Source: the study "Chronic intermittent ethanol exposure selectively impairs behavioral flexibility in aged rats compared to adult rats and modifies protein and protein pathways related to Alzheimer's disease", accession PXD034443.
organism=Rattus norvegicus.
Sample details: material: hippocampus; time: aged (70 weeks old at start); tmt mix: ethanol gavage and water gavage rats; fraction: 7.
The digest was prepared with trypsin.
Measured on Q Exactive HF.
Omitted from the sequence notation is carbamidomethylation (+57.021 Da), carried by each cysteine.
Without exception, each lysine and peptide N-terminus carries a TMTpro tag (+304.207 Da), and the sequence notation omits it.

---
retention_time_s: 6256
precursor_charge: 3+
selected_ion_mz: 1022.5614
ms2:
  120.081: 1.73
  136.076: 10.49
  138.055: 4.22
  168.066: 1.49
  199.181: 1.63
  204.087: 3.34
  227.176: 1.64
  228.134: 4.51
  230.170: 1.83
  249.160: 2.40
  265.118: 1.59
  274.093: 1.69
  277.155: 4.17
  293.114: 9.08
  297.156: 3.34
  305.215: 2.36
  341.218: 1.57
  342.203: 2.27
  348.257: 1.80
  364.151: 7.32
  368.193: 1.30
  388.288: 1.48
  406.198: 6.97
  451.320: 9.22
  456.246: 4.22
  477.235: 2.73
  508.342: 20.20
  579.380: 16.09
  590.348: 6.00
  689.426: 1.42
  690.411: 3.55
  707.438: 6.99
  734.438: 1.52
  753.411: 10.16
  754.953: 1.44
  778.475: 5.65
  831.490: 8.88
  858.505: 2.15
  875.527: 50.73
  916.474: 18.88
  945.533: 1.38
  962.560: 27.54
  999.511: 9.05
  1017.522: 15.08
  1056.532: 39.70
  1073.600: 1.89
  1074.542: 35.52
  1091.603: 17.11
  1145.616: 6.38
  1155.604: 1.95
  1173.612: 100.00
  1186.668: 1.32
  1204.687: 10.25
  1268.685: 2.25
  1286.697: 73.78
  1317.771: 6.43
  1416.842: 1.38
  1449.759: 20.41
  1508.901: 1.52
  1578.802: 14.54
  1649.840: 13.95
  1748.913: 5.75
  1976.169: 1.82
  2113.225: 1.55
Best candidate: GLDYYTGVIYEAVLLESPAQAGK 99%
Precursor error: +0.2 ppm | Backbone bonds with an ion: 20 of 22 | Observed mass: 3064.662 Da | Order not fixed by the main ion series: G1-D3
Identified fragments: 136.076 imm(Y) | 199.181 LL-CO internal | 227.176 LL internal | 249.160 IY-CO internal | 265.118 YT internal | 277.155 IY internal | 293.114 YE internal | 297.156 PAQ internal | 305.215 cleaved tag | 364.151 YEA internal | 368.193 PAQA internal | 406.198 IYE internal | 451.320 y1 | 477.235 IYEA internal | 508.342 y2 | 579.380 y3 | 590.348 b3 | 689.426 y4-H2O | 690.411 y4-NH3 | 707.438 y4 | 753.411 b4 | 778.475 y5 | 858.505 y6-NH3 | 875.527 y6 | 916.474 b5 | 945.533 y7-NH3 | 962.560 y7 | 999.511 b6-H2O | 1017.522 b6 | 1056.532 b7-H2O | 1073.600 y8-H2O | 1074.542 b7 | 1091.603 y8 | 1145.616 a8 | 1155.604 b8-H2O | 1173.612 b8 | 1186.668 y9-H2O | 1204.687 y9 | 1268.685 b9-H2O | 1286.697 b9 | 1317.771 y10 | 1416.842 y11 | 1449.759 b10 | 1578.802 b11 | 1649.840 b12 | 1748.913 b13